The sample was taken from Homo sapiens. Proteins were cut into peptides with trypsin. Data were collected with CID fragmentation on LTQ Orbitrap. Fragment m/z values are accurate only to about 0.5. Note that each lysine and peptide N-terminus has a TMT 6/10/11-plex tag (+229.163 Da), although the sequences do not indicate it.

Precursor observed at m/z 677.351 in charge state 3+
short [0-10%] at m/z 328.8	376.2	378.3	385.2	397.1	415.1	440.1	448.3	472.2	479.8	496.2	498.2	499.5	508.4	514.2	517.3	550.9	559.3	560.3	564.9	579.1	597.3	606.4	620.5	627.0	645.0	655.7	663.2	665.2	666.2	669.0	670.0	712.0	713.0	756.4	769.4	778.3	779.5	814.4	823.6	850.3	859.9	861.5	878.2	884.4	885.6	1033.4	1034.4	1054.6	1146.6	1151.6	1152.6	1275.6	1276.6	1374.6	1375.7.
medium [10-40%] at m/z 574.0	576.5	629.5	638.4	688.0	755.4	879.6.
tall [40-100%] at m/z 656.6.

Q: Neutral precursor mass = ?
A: 2029.031 Da, the result of (m/z minus 1.00728) times 3.

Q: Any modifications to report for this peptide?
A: Nope.

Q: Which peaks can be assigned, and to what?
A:
mz,ion
385.2,y3
559.3,y5
656.6,y6
328.8,y6^2+
755.4,y7
884.4,y8
1151.6,y11
576.5,y11^2+
606.4,b4
778.3,b6
1033.4,b9
517.3,b9^2+
574.0,b10^2+
1275.6,b11
638.4,b11^2+
1374.6,b12
688.0,b12^2+
508.4,b9-H2O^2+
564.9,b10-H2O^2+
629.5,b11-H2O^2+
814.4,b15-H2O^2+
756.4,y7 iso1
779.5,b6 iso1
885.6,y8 iso1
1034.4,b9 iso1
1152.6,y11 iso1
1276.6,b11 iso1
1375.7,b12 iso1

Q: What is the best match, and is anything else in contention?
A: {"SMGTGDTPGLEVPSSPLR": "99%"}

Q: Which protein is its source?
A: Zinc finger C3HC-type protein 1 (ZC3HC1, Q86WB0), residues 381 to 398.

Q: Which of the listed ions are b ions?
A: b4, b6, b9, b10, b11 and b12.

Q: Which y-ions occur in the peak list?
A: y3, y5, y6, y7, y8 and y11.